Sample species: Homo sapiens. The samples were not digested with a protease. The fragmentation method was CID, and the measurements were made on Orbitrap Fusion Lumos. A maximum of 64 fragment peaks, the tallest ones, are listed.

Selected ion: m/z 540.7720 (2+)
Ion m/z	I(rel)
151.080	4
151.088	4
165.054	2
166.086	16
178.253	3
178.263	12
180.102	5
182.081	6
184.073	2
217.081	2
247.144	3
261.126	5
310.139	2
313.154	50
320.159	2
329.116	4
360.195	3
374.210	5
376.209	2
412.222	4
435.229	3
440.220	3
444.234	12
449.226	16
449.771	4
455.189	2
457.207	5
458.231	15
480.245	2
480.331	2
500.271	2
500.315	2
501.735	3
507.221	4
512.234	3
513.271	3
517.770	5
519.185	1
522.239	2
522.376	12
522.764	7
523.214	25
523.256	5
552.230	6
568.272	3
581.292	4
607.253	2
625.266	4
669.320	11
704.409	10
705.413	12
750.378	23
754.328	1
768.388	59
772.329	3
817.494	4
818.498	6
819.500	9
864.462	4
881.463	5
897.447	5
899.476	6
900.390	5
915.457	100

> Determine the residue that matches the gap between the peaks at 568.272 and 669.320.
The separation is 101.048, consistent with threonine (T) at residue mass 101.048.

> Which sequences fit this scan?
SETHLTVFF, near certain

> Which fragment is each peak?
b8 at 915.457, b7 at 768.388, y2 at 313.154, b7-H2O at 750.378, y1 at 166.086, b8-H2O²⁺ at 449.226, b8²⁺ at 458.231, b6 at 669.320, b8-H2O at 897.447, y3 at 412.222, y7 at 864.462, b5 at 568.272, internal-VF at 247.144, y4 at 513.271, b4 at 455.189, b2 at 217.081

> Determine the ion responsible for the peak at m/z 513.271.
Assignment for m/z 513.271: y4, i.e. the last 4 residues (TVFF), charge 1+.

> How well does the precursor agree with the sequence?
Theory gives m/z 540.7717; the error is then +0.6 ppm.